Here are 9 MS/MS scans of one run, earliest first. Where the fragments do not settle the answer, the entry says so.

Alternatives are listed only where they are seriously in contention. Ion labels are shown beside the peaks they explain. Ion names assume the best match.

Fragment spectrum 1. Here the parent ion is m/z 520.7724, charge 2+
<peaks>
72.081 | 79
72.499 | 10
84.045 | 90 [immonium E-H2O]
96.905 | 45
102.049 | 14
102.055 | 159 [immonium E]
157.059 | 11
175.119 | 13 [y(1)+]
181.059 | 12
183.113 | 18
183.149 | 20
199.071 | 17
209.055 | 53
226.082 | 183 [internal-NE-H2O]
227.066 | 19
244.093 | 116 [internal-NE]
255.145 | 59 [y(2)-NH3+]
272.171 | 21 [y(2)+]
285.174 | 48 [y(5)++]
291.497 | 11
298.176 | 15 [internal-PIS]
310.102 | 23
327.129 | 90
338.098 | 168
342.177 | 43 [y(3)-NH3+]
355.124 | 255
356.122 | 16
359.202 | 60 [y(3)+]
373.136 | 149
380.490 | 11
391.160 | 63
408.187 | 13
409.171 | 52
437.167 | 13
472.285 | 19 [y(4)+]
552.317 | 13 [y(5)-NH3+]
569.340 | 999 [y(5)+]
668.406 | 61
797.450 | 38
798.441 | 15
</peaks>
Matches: {"DNEIPISPR": "90%"}

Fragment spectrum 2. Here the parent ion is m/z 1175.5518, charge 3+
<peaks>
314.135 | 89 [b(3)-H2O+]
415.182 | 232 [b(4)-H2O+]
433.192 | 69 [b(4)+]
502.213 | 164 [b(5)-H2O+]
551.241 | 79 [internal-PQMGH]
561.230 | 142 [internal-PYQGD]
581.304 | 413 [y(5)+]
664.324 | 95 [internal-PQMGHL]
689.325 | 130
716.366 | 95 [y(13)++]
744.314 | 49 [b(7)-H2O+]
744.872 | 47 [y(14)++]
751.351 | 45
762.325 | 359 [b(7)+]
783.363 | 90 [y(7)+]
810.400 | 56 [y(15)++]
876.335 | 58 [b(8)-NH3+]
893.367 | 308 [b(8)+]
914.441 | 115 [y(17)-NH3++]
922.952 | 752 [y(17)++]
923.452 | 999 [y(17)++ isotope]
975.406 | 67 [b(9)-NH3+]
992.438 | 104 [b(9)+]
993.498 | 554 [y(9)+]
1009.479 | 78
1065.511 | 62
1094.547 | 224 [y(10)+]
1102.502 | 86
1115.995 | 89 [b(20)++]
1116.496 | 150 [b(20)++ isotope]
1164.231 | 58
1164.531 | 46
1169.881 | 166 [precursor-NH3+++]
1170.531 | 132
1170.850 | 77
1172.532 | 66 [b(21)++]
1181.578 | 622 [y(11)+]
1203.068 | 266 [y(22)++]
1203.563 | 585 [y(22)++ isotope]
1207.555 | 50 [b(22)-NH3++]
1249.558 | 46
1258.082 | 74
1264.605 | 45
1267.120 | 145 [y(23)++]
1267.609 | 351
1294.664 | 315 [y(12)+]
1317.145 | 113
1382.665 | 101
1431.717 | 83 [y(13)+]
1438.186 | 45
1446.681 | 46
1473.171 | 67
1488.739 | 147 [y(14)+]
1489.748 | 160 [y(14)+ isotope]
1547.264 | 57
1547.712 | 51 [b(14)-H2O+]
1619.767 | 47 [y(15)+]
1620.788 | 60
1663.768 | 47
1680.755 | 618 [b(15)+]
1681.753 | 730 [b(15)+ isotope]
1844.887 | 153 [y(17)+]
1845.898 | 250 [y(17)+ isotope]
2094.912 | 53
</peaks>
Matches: {"(+42.01)-TTSTSNQMVKPYQGDPQMGHLSTPISDSAFTR": "90%"}

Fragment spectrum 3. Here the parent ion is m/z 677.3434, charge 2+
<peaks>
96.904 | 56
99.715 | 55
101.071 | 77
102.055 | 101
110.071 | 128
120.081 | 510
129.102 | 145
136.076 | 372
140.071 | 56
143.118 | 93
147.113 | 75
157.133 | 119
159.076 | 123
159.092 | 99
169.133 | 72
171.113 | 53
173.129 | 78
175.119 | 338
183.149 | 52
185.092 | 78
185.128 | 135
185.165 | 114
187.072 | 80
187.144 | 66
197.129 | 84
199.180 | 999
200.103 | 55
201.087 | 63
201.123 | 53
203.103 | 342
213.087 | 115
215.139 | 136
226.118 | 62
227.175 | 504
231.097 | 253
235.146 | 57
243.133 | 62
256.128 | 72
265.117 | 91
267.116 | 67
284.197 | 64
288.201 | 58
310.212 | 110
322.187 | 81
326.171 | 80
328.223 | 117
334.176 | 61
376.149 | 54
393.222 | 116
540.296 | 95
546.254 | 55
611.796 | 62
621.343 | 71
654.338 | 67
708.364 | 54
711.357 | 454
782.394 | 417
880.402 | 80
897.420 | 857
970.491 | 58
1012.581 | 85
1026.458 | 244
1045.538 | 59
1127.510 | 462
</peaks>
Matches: unassigned

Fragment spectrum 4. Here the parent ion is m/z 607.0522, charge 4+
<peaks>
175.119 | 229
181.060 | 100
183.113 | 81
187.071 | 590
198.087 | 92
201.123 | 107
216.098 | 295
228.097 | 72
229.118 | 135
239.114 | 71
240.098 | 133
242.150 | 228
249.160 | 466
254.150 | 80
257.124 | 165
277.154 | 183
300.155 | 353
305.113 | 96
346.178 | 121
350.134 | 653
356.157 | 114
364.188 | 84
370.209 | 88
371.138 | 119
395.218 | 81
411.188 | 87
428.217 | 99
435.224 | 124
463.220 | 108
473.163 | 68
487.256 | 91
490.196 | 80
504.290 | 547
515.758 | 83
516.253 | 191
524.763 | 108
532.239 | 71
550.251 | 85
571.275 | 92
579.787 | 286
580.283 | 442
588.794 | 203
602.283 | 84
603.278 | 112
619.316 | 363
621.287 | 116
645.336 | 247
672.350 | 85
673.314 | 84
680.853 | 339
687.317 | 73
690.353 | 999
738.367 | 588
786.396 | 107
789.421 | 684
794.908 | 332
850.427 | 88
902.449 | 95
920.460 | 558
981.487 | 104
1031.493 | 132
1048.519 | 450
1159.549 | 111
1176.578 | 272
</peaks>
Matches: none found

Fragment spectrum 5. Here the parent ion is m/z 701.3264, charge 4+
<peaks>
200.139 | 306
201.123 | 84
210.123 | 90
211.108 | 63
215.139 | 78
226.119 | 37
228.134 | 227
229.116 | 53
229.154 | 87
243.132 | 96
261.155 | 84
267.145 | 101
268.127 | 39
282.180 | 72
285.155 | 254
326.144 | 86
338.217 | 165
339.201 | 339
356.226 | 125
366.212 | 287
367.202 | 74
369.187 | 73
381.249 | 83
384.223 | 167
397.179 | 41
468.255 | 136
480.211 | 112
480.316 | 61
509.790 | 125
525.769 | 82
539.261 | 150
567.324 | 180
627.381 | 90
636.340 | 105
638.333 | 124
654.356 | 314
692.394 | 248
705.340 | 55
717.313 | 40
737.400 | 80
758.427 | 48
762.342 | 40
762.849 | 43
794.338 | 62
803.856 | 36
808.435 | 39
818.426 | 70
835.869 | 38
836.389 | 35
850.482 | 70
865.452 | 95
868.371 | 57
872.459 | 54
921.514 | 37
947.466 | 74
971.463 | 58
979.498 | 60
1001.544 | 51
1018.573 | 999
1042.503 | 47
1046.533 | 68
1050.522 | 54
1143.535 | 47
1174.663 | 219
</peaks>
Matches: unknown

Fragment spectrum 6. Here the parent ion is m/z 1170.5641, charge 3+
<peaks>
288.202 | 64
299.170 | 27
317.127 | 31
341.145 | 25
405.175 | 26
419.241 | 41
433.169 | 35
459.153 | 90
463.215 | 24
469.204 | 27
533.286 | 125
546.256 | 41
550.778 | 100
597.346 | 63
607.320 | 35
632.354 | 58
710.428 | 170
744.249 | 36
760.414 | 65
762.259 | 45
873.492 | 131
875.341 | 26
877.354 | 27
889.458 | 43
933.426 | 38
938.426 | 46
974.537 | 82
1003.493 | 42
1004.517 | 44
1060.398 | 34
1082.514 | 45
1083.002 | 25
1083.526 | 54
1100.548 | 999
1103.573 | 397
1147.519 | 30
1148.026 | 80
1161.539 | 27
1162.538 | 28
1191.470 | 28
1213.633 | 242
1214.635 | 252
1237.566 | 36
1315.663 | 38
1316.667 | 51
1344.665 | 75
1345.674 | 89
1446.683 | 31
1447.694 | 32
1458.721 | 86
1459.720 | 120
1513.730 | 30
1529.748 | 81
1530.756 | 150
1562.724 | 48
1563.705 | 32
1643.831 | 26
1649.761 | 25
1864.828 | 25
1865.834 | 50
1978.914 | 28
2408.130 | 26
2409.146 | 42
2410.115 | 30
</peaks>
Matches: unknown

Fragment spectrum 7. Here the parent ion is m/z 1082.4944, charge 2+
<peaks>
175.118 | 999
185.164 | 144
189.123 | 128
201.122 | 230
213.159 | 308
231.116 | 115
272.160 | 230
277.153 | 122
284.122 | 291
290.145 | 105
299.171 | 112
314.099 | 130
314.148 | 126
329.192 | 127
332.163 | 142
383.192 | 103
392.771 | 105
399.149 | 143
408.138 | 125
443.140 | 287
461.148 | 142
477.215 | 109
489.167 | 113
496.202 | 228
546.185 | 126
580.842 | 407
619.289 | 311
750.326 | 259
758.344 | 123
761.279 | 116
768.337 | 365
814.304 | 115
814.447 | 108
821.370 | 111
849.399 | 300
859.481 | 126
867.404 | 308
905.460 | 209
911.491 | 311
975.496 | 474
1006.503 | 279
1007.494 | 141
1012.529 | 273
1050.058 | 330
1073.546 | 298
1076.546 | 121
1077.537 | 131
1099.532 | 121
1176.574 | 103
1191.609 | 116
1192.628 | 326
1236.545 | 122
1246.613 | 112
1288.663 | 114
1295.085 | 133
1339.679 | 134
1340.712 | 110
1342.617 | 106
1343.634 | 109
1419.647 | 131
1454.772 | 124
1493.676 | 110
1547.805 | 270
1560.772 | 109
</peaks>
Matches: not identified

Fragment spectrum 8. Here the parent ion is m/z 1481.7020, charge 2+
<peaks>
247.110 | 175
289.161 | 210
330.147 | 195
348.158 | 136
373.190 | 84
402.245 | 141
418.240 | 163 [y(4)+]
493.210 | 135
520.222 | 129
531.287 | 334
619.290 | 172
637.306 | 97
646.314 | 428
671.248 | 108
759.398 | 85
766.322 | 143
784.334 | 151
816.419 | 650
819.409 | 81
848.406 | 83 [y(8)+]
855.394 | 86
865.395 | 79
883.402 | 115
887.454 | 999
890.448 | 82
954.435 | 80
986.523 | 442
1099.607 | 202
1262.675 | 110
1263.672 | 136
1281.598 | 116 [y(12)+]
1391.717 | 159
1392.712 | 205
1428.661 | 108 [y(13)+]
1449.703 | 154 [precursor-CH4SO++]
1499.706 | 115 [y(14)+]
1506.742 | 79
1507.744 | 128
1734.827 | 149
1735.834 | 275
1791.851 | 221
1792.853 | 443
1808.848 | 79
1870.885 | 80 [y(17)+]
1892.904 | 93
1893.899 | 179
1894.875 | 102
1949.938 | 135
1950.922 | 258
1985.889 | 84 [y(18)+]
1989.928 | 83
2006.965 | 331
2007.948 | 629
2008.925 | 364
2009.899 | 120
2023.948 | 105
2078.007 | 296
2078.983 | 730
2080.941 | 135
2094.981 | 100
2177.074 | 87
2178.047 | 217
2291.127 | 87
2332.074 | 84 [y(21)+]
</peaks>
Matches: {"M(+15.99)KLELAQFDELEAFSQFASDLDAATR": "90%"}

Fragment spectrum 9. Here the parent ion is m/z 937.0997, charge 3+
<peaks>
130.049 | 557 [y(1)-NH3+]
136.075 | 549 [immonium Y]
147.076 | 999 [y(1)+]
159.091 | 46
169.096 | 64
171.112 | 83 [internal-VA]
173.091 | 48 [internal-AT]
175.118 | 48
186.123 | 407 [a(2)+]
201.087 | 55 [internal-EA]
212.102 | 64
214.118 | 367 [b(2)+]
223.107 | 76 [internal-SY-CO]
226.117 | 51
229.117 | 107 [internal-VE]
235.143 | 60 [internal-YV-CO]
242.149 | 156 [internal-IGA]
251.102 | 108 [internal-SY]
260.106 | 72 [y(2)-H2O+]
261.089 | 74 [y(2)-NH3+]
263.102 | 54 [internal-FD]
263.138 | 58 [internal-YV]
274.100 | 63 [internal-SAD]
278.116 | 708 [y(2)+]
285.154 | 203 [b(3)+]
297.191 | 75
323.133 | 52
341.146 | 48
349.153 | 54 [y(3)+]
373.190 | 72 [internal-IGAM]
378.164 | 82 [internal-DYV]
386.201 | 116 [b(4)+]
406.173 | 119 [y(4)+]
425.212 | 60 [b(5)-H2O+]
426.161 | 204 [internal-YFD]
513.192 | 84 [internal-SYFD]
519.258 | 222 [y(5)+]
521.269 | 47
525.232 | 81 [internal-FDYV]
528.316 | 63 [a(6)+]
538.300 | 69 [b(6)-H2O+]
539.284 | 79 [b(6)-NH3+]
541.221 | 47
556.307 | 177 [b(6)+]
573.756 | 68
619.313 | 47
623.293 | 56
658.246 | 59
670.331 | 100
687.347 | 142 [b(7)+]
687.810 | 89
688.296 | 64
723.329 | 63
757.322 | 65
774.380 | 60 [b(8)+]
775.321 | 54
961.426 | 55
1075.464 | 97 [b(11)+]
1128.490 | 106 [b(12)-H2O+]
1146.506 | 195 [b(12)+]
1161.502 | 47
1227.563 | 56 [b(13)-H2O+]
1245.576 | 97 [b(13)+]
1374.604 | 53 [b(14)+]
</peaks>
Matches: {"NVATGLMSADDAVEAASYFDYVIGAMQ": "90%"}

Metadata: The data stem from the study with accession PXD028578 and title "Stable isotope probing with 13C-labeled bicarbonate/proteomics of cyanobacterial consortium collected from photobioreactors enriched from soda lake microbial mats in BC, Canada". The sample: organism: cyanobacterial consortium (Candidatus Phormidium alkaliphilum with heterotrophic bacteria); material: cell pellet; treatment: 13C-bicarbonate (2% 13C); setting: stirred photobioreactor, 16:8 h light:dark. Peptides were generated by digestion with trypsin. Peptides were fragmented with HCD and the spectra were recorded on Q Exactive.